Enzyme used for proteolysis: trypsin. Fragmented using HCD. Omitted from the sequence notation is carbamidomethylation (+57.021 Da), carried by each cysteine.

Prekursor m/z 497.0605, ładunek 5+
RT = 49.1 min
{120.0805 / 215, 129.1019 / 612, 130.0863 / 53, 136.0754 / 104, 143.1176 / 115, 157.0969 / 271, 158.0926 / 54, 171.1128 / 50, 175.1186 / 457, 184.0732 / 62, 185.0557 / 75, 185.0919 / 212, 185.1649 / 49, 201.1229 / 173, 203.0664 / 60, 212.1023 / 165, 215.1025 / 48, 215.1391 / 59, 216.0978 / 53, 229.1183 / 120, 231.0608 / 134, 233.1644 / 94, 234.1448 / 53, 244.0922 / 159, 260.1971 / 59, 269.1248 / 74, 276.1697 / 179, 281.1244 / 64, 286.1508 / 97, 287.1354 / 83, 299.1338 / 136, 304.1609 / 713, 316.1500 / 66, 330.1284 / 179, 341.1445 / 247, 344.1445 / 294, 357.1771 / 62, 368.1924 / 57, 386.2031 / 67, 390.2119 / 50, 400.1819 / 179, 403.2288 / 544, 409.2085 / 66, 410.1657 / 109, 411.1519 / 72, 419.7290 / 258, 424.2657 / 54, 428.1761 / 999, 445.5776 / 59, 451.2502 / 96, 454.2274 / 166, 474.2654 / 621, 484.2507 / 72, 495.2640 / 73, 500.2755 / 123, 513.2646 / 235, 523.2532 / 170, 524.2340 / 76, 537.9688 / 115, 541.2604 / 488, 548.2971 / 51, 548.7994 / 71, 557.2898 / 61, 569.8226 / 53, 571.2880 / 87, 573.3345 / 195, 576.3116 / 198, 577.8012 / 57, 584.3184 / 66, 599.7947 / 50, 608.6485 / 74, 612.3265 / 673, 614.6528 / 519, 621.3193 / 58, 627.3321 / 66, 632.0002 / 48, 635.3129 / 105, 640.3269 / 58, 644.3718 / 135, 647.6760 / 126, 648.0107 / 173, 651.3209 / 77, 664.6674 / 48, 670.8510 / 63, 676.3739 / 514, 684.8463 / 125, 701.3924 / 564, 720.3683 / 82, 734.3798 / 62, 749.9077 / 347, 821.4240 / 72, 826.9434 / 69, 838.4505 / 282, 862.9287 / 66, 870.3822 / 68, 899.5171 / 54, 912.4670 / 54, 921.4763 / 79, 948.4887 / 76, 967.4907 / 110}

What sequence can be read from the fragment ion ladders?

Converting the precursor at m/z 497.0605 (5+) to neutral mass gives 2480.266 Da.

With water plus a proton (19.018) as the starting point, the y ladder from the C-terminus reads:
y1 175.1186: +156.1008 = R
y2 304.1609: +129.0423 = E
y3 403.2288: +99.0679 = V
y4 474.2654: +71.0366 = A
y5 573.3345: +99.0691 = V
y6 644.3718: +71.0373 = A
y7 701.3924: +57.0206 = G
y8 838.4505: +137.0581 = H
y9 967.4907: +129.0402 = E
Last y ion to MH+: 1513.78 = an unread stretch

b series | from N-terminus | start H+ (1.007):
b2 185.0919: +184.0846 = a gap, perhaps P + S
b3 299.1338: +114.0419 = N
b4 428.1761: +129.0423 = E
b5 541.2604: +113.0843 = L/I
b6 640.3269: +99.0665 = V
b8 870.3822: +230.0553 = a mass that would fit D + D

Given the precursor mass, the b ion at 870.3822 and the y ion at 967.4907 break bonds that are 644.41 apart: an unread stretch

Together the steps give <gap 184.0846>NELV<gap 230.0553><gap 644.41>EHGAVAVER, with each open stretch written as its mass. L stands for leucine or isoleucine, which have the same mass.

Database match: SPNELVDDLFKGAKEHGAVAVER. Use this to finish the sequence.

The gap of 184.0846 is SP, calculated 184.085.
The gap of 230.0553 is DD, calculated 230.054.
The gap of 644.41 is LFKGAK, calculated 644.401.
The whole peptide comes to 2480.266 Da, against 2480.266 measured.

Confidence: 0.99
Fragment assignments: y1 (175.1186), y2 (304.1609), y3 (403.2288), y4 (474.2654), y5 (573.3345), y6 (644.3718), y7 (701.3924), y8 (838.4505), y8++ (419.7290), y9 (967.4907), y9++ (484.2507), y10++ (548.2971), y12++ (612.3265), y13++ (676.3739), y13+++ (451.2502), y14++ (749.9077), y14+++ (500.2755), y15+++ (537.9688), y16+++ (576.3116), y17++ (921.4763), y17+++ (614.6528), y18+++ (647.6760), b2 (185.0919), b3 (299.1338), b4 (428.1761), b5 (541.2604), b6 (640.3269), b8 (870.3822), y1-NH3 (158.0926), y2-H2O (286.1508), y2-NH3 (287.1354), y3-NH3 (386.2031), y8-NH3 (821.4240), y17-H2O++ (912.4670), b3-H2O (281.1244), b4-H2O (410.1657), b4-NH3 (411.1519), b5-H2O (523.2532), b5-NH3 (524.2340), b13-H2O++ (684.8463), a2 (157.0969), a4 (400.1819), a5 (513.2646), internal AV-CO (143.1176), internal AV (171.1128), internal DL-CO (201.1229), internal DD-CO (203.0664), internal PN (212.1023), internal VD (215.1025), internal NE-CO (216.0978), internal DL (229.1183), internal DD (231.0608), internal NE (244.0922), internal FK (276.1697), internal VDD (330.1284), internal PNE (341.1445), internal DDL (344.1445), internal NEL (357.1771), internal PNEL (454.2274), immonium F (120.0805), y18+++ 13C (648.0107)